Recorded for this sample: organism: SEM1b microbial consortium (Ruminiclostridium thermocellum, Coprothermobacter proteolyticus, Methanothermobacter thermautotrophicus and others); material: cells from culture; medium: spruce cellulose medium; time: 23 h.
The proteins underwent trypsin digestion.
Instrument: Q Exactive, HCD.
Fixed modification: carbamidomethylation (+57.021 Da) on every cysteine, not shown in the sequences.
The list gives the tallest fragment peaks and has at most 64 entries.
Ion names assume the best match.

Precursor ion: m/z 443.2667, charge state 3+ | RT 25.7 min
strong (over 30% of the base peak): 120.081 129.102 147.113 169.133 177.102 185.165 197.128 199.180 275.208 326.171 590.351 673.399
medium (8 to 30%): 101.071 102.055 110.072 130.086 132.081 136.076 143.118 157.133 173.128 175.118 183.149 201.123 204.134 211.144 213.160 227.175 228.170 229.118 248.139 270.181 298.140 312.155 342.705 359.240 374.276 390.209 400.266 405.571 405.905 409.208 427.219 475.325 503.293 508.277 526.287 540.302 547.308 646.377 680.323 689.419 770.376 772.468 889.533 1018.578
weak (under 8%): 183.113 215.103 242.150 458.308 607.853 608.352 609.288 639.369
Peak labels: 102.055 imm. E; 129.102 y1-H2O; 130.086 y1-NH3; 147.113 y1; 183.149 a2; 211.144 b2; 275.208 y2; 374.276 y3; 405.571 y11(3+); 405.905 y11(3+) 13C; 475.325 y4; 540.302 b5; 590.351 y5; 607.853 y11(2+); 608.352 y11(2+) 13C; 639.369 b6; 689.419 y6; 889.533 y8; 1018.578 y9
Peptide call: IPVETVVDTVKK, confident
PTMs: none
Elemental formula: C60H106N14O19
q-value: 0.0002
Protein match: Ammonium transporter (Cthe_1499, A3DFJ8)
Residues: 536-547
Neutral mass: 1326.778 Da
Residues the ladder does not order: none